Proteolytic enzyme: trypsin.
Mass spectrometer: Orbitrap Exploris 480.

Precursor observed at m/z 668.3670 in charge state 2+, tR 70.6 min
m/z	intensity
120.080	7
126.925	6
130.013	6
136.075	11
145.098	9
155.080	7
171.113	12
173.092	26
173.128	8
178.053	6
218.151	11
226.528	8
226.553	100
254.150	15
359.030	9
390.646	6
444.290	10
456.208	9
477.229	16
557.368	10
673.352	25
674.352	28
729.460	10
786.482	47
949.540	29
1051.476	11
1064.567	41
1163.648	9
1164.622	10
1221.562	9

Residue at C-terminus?
R (arginine).

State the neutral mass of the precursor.
1334.719 Da, calculated as (m/z − 1.00728) × 2.

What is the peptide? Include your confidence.
#1 ATVDYGTALGVLR	firm, 99%

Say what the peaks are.
ion	m/z
Y immonium	136.075
a2	145.098
b2-H2O	155.080
internal-LG	171.113
b2	173.092
b3-H2O	254.150
y4	444.290
y5	557.368
y7	729.460
y8	786.482
y9	949.540
y10	1064.567
y11	1163.648

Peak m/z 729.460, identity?
Ion: y7. m/z: 729.460. Corresponds to the last 7 residues (TALGVLR), charge 1+.

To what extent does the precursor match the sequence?
We calculate m/z 668.3670, so the error is 0.0 ppm.

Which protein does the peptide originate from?
Methylthioribose-1-phosphate isomerase (mtnA, A0A172T4G6, Fervidobacterium pennivorans), residues 172 to 184 (other genes whose proteins hold it: 1).

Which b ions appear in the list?
b2.